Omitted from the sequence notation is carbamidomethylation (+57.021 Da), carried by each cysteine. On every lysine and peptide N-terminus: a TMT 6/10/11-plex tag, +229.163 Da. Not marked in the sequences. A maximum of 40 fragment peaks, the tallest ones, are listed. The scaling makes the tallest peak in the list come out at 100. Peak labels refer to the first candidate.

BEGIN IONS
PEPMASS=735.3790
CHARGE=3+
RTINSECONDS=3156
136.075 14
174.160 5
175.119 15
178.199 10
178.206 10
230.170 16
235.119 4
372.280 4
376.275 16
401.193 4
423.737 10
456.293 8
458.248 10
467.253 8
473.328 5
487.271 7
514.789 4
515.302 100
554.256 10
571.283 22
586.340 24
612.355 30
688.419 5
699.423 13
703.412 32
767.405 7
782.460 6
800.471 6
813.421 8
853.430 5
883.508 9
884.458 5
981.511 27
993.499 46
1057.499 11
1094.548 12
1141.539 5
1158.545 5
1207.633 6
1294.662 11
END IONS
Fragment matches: 175.119 [y1], 230.170 [intact tag], 235.119 [internal-PH], 372.280 [a2], 423.737 [b6 2+], 458.248 [b7-H2O 2+], 467.253 [b7 2+], 514.789 [b8-H2O 2+], 515.302 [b3], 554.256 [y5-NH3], 571.283 [y5], 612.355 [b4], 767.405 [y7-CH4SO], 993.499 [y9-CH4SO], 1057.499 [y9], 1094.548 [y10-CH4SO], 1158.545 [y10], 1207.633 [y11-CH4SO], 1294.662 [y12-CH4SO]
Best match: GIDPPHSLTPEM[+15.9949]IPPSDR - 0.90
PTMs: oxidation on M12 | Elemental formula: C93[13C]4H155N24[15N]O31S | Mass error: +0.3 ppm | Explained intensity: 59% | Bonds covered: 8 of 17 | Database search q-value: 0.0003 | Protein's organism: Mus musculus | Neutral mass: 2203.115 Da | Order taken from the database: G1-D3, P5-H6, P10-I13, P14-D17

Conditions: The biological material was derived from Mus musculus. The sample: run type: fraction series; material: liver; genotype: Hlcs floxed; time: 24 h fasted; tmt mix: eGFP-injected control and iCre-injected Hlcs liver knockout; fraction: 18. Digestion enzyme: trypsin. For these measurements the instrument was Orbitrap Fusion Lumos and fragmentation was done by HCD.